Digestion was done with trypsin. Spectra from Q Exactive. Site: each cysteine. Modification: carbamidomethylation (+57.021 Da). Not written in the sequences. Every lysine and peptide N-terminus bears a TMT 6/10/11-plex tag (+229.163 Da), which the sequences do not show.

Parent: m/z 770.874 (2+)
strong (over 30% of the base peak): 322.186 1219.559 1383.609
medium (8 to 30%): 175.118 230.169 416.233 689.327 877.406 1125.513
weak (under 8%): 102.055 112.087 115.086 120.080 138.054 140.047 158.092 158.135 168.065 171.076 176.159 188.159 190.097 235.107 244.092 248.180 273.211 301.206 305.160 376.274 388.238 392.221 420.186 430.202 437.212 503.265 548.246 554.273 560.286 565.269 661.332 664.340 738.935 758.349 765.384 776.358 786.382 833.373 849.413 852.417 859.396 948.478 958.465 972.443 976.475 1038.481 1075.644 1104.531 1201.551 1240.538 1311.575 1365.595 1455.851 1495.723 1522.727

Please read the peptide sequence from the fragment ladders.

With m/z 770.874 and charge 2+, the precursor has a neutral mass of 1539.733 Da.

The y ions, taken from the C-terminus, build up from water plus a proton (19.018):
y1 175.118: +156.100 = R
y2 322.186: +147.068 = F
y3 437.212: +115.026 = D
y4 565.269: +128.057 = Q
y5 664.340: +99.071 = V
y6 765.384: +101.044 = T
y7 852.417: +87.033 = S
y(n) 1038.481: +186.064 = possibly W, or A + D, or E + G
y(n) 1125.513: +87.032 = S
y(n) 1240.538: +115.025 = D
Delta (MH+ - last y): 300.20 = A with the terminal +229.16

b series, N-terminal end first, starting from the mass of a proton (1.007):
b1 301.206: +300.199 = A with the terminal +229.16
b2 416.233: +115.027 = D
b3 503.265: +87.032 = S
b4 560.286: +57.021 = G
b5 689.327: +129.041 = E
b6 776.358: +87.031 = S
b7 877.406: +101.048 = T
b8 976.475: +99.069 = V
b9 1104.531: +128.056 = Q
b10 1219.559: +115.028 = D
Delta mass, final b ion to full peptide (MH+ minus water): 303.17 = possibly F + R

The peptide comes out as ADSGESTVQDFR, calculated mass 1539.737 Da.

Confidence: near certain
Peak annotations:
102.055	imm E
112.087	imm R-17
120.080	imm F
158.092	y1-17
175.118	y1
230.169	intact tag
244.092	int QD
273.211	a1
301.206	b1
305.160	y2-17
322.186	y2
388.238	a2
416.233	b2
420.186	y3-17
437.212	y3
503.265	b3
548.246	y4-17
560.286	b4
565.269	y4
661.332	a5
664.340	y5
689.327	b5
758.349	b6-18
765.384	y6
776.358	b6
849.413	a7
852.417	y7
859.396	b7-18
877.406	b7
948.478	a8
958.465	b8-18
976.475	b8
1038.481	y9
1104.531	b9
1125.513	y10
1201.551	b10-18
1219.559	b10
1240.538	y11